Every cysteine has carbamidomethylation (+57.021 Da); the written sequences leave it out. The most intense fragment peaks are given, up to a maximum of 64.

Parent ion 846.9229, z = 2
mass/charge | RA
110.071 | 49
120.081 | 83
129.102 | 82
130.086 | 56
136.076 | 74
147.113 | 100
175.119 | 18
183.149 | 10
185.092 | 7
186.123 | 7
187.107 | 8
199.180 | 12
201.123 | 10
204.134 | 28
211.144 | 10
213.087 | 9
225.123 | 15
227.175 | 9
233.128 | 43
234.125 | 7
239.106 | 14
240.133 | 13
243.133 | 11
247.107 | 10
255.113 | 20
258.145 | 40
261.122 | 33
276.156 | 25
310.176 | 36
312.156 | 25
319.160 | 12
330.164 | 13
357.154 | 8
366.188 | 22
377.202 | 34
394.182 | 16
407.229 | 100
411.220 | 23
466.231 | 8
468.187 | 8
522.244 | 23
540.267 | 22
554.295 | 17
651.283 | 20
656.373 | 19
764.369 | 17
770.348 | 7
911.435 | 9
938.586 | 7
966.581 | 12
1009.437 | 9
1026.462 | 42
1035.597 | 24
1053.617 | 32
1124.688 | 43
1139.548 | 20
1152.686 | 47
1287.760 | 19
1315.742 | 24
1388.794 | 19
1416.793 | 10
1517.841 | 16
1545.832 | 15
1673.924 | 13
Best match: AANHQELFDLFPYK (confidence 99%)
Modifications: none | Chemical formula: C80H113N19O22 | Precursor mass error: +0.3 ppm | Bond coverage: 10 of 13 | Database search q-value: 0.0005 | Source protein: pseudouridine 5'-phosphatase (LOC118277999, A0A9R0F219) | Order taken from the database: A1-H4
Labelled peaks: 147.113 (y1) | 407.229 (y3) | 120.081 (imm. F) | 129.102 (y1-18) | 136.076 (imm. Y) | 130.086 (y1-17) | 110.071 (imm. H) | 233.128 (int. PY-28) | 1026.462 (b9) | 310.176 (y2) | 261.122 (int. PY) | 522.244 (b5) | 366.188 (a4) | 1139.548 (b10) | 651.283 (b6) | 554.295 (y4) | 764.369 (b7) | 394.182 (b4) | 225.123 (int. EL-18) | 243.133 (int. EL) | 1009.437 (b9-17) | 911.435 (b8)

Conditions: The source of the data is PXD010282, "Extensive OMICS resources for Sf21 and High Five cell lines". The study's record names Spodoptera frugiperda and Trichoplusia ni. Sample conditions: strain: Sf21; material: cells; extract: tryptic peptides, high pH reversed-phase prefractionated; method: MaxQuant Andromeda peak list, HCD FTMS. Proteolytic enzyme: trypsin. Fragment peaks have been charge-reduced to 1+ wherever their charge could be determined.